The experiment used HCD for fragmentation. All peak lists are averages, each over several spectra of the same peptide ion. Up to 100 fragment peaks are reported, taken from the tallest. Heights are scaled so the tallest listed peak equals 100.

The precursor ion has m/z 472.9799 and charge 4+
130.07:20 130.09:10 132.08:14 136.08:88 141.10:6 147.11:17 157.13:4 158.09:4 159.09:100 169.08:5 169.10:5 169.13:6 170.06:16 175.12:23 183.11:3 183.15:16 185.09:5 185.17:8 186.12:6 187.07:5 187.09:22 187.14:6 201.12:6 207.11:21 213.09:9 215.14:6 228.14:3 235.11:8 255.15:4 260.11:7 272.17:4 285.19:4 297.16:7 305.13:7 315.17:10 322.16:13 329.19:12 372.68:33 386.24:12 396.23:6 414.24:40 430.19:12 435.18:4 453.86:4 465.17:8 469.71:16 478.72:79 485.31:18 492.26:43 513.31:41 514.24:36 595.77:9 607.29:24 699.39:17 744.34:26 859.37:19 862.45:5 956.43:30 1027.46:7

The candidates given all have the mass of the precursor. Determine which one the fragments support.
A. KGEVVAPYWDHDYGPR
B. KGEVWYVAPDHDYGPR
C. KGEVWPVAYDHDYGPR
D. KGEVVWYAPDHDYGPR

KGEVVWYAPDHDYGPR (D). Matched fragment ions of the b and y series: 14 for A, 18 for B, 13 for C and 20 for D.

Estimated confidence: secure
Fragment matches: {"175.12": "y1 +R", "272.17": "y2 +P", "329.19": "y3 +G", "492.26": "y4 +Y", "607.29": "y5 +D", "744.34": "y6 +H", "372.68": "y6²⁺", "859.37": "y7 +D", "430.19": "y7²⁺", "956.43": "y8 +P", "478.72": "y8²⁺", "1027.46": "y9 +A", "514.24": "y9²⁺", "595.77": "y10²⁺ +Y", "186.12": "b2 +KG", "315.17": "b3 +E", "414.24": "b4 +V", "513.31": "b5 +V", "699.39": "b6 +W", "862.45": "b7 +Y", "255.15": "y2-NH3", "469.71": "y8-H2O²⁺", "169.10": "b2-NH3", "297.16": "b3-H2O", "396.23": "b4-H2O", "386.24": "a4", "485.31": "a5", "185.09": "PD-CO internal", "187.07": "GE internal", "207.11": "YA-CO internal", "213.09": "PD internal", "235.11": "YA internal", "465.17": "PDHD internal", "136.08": "immonium Y", "159.09": "immonium W"}